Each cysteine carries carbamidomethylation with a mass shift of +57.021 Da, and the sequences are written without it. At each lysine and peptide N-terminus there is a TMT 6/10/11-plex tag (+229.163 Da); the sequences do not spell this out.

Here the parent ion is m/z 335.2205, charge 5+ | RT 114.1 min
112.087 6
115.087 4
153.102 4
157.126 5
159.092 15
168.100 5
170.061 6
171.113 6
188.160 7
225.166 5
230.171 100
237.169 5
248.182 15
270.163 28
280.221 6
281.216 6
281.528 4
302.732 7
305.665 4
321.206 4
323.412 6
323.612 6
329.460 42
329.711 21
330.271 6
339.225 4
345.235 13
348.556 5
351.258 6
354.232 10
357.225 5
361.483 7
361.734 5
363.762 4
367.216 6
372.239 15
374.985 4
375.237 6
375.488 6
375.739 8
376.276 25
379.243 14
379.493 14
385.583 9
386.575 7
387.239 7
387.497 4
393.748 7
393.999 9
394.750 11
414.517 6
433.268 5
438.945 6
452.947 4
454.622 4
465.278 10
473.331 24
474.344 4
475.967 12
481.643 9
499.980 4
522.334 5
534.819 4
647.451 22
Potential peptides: {"KRWNRPK": 0.95}
PTMs: only the fixed ones
Elemental formula: C68[13C]12H133N20[15N]3O15
Calculated monoisotopic mass: 1671.0665 Da
Error: -0.2 ppm
Intensity explained: 33%
Cleavages seen: 5 of 6
Taxon: Mus musculus
Observed mass: 1671.066 Da
Stretches of unproven order: K1-R2
Fragment assignments:
112.087 6 imm. R-NH3
115.087 4 ?
153.102 4 ?
157.126 5 ?
159.092 15 imm. W
168.100 5 ?
170.061 6 ?
171.113 6 ?
188.160 7 ?
225.166 5 ?
230.171 100 intact tag
237.169 5 y2++
248.182 15 ?
270.163 28 ?
280.221 6 ?
281.216 6 ?
281.528 4 ?
302.732 7 ?
305.665 4 ?
321.206 4 ?
323.412 6 ?
323.612 6 ?
329.460 42 ?
329.711 21 ?
330.271 6 ?
339.225 4 ?
345.235 13 ?
348.556 5 b4+++
351.258 6 ?
354.232 10 ?
357.225 5 ?
361.483 7 ?
361.734 5 ?
363.762 4 b2-NH3++
367.216 6 ?
372.239 15 y4++
374.985 4 ?
375.237 6 ?
375.488 6 ?
375.739 8 ?
376.276 25 y1
379.243 14 ?
379.493 14 ?
385.583 9 ?
386.575 7 ?
387.239 7 ?
387.497 4 ?
393.748 7 ?
393.999 9 ?
394.750 11 ?
414.517 6 ?
433.268 5 ?
438.945 6 ?
452.947 4 ?
454.622 4 ?
465.278 10 y5++
473.331 24 y2
474.344 4 ?
475.967 12 ?
481.643 9 ?
499.980 4 ?
522.334 5 b4++
534.819 4 y6-NH3++
647.451 22 ?

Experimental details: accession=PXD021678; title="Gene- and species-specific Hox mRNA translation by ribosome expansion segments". The sample originates from Mus musculus. Experimental condition: strain: C3H/10T1/2; material: cell lysate; extract: 4xS1m aptamer RNA pulldown, RNase A eluate. Proteins were subjected to digestion with trypsin. Fragmentation was carried out by HCD, with LTQ Orbitrap Elite as the instrument.